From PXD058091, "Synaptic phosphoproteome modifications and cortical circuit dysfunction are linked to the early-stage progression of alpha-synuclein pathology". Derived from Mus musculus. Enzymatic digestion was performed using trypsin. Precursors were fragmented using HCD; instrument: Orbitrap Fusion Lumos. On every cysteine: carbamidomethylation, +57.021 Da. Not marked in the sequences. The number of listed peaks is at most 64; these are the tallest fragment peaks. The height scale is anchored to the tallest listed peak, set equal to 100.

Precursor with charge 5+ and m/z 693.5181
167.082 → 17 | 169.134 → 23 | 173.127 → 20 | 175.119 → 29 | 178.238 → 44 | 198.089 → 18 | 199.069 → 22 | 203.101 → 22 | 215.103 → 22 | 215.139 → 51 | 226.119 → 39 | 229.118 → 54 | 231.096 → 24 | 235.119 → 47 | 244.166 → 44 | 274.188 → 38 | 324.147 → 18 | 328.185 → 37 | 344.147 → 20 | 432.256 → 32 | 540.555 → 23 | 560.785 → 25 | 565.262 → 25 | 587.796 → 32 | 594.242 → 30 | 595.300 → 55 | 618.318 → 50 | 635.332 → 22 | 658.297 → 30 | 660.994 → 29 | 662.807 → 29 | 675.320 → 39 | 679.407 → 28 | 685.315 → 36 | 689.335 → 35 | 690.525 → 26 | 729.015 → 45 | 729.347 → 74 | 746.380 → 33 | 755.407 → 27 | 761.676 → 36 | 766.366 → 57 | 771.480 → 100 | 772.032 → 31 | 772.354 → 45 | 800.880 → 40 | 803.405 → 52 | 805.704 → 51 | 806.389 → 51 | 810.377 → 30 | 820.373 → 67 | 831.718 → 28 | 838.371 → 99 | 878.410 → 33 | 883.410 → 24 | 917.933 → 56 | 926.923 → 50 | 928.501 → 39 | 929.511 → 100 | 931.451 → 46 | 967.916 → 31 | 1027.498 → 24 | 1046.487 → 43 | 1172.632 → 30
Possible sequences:
* APHWTSASLTEAAAHPHS(ph)PEMKDQGGAGEGLSR - very low, 35%
* APHWT(ph)SASLTEAAAHPHSPEMKDQGGAGEGLSR - very low, 15%
* APHWTS(ph)ASLTEAAAHPHSPEMKDQGGAGEGLSR - very low, 15%
* APHWTSASLT(ph)EAAAHPHSPEMKDQGGAGEGLSR - very low, 15%
Localization is not certain.
Source protein: Microtubule-associated protein 2 (Map2, P20357)
Residues: 11-43
Measured neutral mass: 3462.554 Da
Fragment annotation, assuming the first:
ion	m/z
y1	175.12
y4	432.26
y12^2+	587.80
y6	618.32
y8-NH3	729.35
y8	746.38
y22^3+	761.68
b15^2+	766.37
y16-H3PO4^2+	800.88
y9	803.41
b8-H2O	820.37
b8	838.37
b17^2+	883.41
b18-H3PO4^2+	917.93
y10	931.45
y11	1046.49